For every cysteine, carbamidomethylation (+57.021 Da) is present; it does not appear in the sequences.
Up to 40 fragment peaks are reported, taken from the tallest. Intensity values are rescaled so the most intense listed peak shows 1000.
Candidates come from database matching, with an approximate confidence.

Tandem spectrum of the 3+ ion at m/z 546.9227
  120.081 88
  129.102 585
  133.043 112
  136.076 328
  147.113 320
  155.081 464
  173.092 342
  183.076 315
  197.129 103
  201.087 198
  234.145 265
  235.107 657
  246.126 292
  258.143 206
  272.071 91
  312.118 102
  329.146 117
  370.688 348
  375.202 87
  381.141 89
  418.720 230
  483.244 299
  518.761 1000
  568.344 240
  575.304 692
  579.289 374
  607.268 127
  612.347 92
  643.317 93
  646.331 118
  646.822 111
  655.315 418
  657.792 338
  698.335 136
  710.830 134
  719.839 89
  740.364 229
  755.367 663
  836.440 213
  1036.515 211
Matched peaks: y(1) 147.113 | y(2) 234.145 | y(5) 612.347 | y(6)^2 375.202 | y(7) 836.440 | y(7)^2 418.720 | y(8)^2 483.244 | y(9) 1036.515 | y(9)^2 518.761 | y(10)^2 575.304 | y(11)^2 655.315 | y(12)^2 719.839 | y(13)^2 755.367 | b(2) 201.087 | y(1)-H2O 129.102 | y(12)-H2O^2 710.830 | b(2)-H2O 183.076 | b(3)-H2O 312.118 | a(2) 173.092 | immonium C(cam) 133.043
Top hit: EAECLAESHQHLSK
Confidence: firm, 99%
Calculated mass: 1637.7468 Da; Precursor mass error: -0.3 ppm; Matched intensity: 58%; Cleavages seen: 11 of 13; Protein: Chromodomain-helicase-DNA-binding protein 3 (CHD3, Q12873); Location: 1835-1848; Species: Homo sapiens; Measured neutral mass: 1637.746 Da; Order not shown by the fragments: Q10-L12

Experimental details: Biological source: Homo sapiens. Fragmentation was done with HCD.